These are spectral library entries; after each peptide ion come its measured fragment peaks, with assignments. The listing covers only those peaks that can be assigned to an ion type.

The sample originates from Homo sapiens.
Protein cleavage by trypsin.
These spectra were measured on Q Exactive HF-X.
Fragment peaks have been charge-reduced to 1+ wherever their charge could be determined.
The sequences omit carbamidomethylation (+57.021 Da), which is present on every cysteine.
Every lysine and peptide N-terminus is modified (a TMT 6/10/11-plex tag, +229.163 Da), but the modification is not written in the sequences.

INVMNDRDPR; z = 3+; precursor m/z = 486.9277
104.053  4 = immonium M
112.087  6 = immonium R-NH3
157.109  3 = y1-H2O
158.093  6 = y1-NH3
175.119  54 = y1
213.088  2 = internal-DP
230.171  41 = intact tag
254.162  5 = y2-H2O
255.146  11 = y2-NH3
272.136  7 = internal-DR
272.173  100 = y2
315.260  6 = a1
343.255  7 = b1
457.299  14 = b2
528.372  4 = a3
556.367  11 = b3
687.408  4 = b4
916.477  4 = b6
1044.584  4 = a7
1072.579  10 = b7
1187.607  21 = b8
Estimated confidence: almost certain

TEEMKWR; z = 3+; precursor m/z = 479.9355
102.055  8 = immonium E
104.053  12 = immonium M
112.087  9 = immonium R-NH3
158.093  12 = y1-NH3
159.092  32 = immonium W
175.119  51 = y1
230.171  98 = intact tag
303.224  3 = a1
331.219  9 = b1
344.172  9 = y2-NH3
361.199  7 = y2
432.267  5 = a2
460.262  18 = b2
561.309  6 = a3
589.305  24 = b3
701.431  4 = y3-NH3
718.459  3 = y3
720.345  6 = b4
849.499  13 = y4
978.541  8 = y5
1049.609  25 = a5
1077.605  36 = b5
1107.585  7 = y6
1437.796  100 = precursor
Estimated confidence: almost certain

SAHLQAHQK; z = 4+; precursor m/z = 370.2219
110.072  100 = immonium H
230.171  67 = intact tag
317.203  13 = b1
321.201  3 = y3²⁺
360.244  10 = a2
376.277  18 = y1
383.726  3 = b5²⁺
388.241  21 = b2
487.309  9 = y2-NH3
497.304  7 = a3
504.336  5 = y2
525.299  15 = b3
638.383  3 = b4
641.394  4 = y3
Estimated confidence: almost certain

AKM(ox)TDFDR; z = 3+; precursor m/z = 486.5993
112.087  5 = immonium R-NH3
120.081  8 = immonium F
158.093  8 = y1-NH3
175.119  49 = y1
230.171  100 = intact tag
273.120  4 = y2-NH3
273.213  7 = a1
301.208  5 = b1
329.738  7 = b2²⁺
437.215  21 = y3
552.242  12 = y4
630.472  27 = a2
957.578  34 = b5-CH4SO
1219.677  16 = b7-CH4SO
Estimated confidence: almost certain